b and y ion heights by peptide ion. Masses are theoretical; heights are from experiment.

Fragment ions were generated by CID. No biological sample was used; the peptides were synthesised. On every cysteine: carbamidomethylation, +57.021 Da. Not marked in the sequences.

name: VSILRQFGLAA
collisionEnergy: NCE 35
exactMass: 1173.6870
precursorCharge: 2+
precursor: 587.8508
mz: [274.176, 300.192, 331.198, 413.276, 451.266, 478.266, 494.801, 507.808, 538.317, 543.327, 569.377, 606.325, 697.436, 762.426, 844.504, 875.510, 901.525, 988.594, 1014.609]
intensity: [1, 2, 4, 2, 3, 7, 11, 43, 2, 100, 10, 2, 7, 9, 17, 6, 8, 3, 31]
ion: ["y3", "b3", "y4", "b4", "b8++", "y5", "y9++", "b9++", "y10++", "b10++", "b5", "y6", "b6", "y7", "b7", "y8", "b8", "y9", "b9"]

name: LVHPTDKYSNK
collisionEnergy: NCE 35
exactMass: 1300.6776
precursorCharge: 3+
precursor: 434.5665
mz: [213.160, 320.177, 348.188, 350.219, 428.214, 476.740, 511.251, 545.270, 594.804, 663.346, 952.473]
intensity: [4, 2, 1, 5, 100, 16, 2, 62, 2, 2, 1]
ion: ["b2", "y5++", "y3", "b3", "y7++", "y8++", "y4", "y9++", "y10++", "b6", "y8"]

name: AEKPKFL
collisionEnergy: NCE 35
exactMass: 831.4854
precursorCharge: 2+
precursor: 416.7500
mz: [132.102, 201.087, 279.170, 316.710, 329.182, 351.203, 381.231, 407.265, 426.235, 504.318, 554.330, 632.413, 701.398, 761.456]
intensity: [6, 29, 35, 36, 5, 48, 11, 46, 1, 100, 29, 79, 16, 5]
ion: ["y1", "b2", "y2", "y5++", "b3", "b6++", "y6++", "y3", "b4", "y4", "b5", "y5", "b6", "y6"]

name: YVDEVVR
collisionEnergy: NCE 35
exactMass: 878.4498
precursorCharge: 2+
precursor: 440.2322
mz: [175.119, 263.139, 274.187, 373.256, 378.166, 502.298, 507.209, 606.277, 617.325, 705.345, 716.394]
intensity: [2, 33, 3, 4, 4, 5, 2, 2, 100, 2, 3]
ion: ["y1", "b2", "y2", "y3", "b3", "y4", "b4", "b5", "y5", "b6", "y6"]

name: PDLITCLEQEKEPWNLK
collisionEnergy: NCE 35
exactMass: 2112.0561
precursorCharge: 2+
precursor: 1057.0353
mz: [326.171, 374.240, 439.255, 522.280, 540.303, 560.319, 650.830, 657.372, 664.332, 700.333, 707.372, 728.853, 777.379, 786.414, 787.388, 813.417, 837.911, 870.419, 894.453, 914.509, 927.441, 942.460, 950.995, 983.983, 1008.509, 1043.552, 1070.519, 1171.611, 1199.561, 1300.653, 1327.656, 1413.737, 1456.699, 1553.752, 1573.768, 1674.816, 1739.831, 1787.900, 1853.874]
intensity: [9, 9, 7, 5, 5, 5, 1, 100, 1, 9, 3, 2, 2, 26, 26, 10, 8, 4, 16, 32, 15, 25, 74, 7, 11, 18, 8, 14, 19, 20, 19, 10, 46, 2, 9, 10, 3, 1, 1]
ion: ["b3", "y3", "b4", "y8++", "b5", "y4", "y10++", "y5", "b11++", "b6", "y11++", "b12++", "b13++", "y6", "y12++", "b7", "y13++", "b14++", "y14++", "y7", "b15++", "b8", "y15++", "b16++", "y16++", "y8", "b9", "y9", "b10", "y10", "b11", "y11", "b12", "b13", "y12", "y13", "b14", "y14", "b15"]

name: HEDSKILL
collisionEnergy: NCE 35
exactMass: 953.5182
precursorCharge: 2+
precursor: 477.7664
mz: [245.186, 267.109, 355.677, 358.270, 382.136, 412.219, 469.168, 486.365, 573.397, 597.263, 688.424, 710.347, 817.467, 823.431]
intensity: [22, 14, 13, 2, 11, 100, 17, 3, 9, 22, 15, 21, 11, 3]
ion: ["y2", "b2", "b6++", "y3", "b3", "b7++", "b4", "y4", "y5", "b5", "y6", "b6", "y7", "b7"]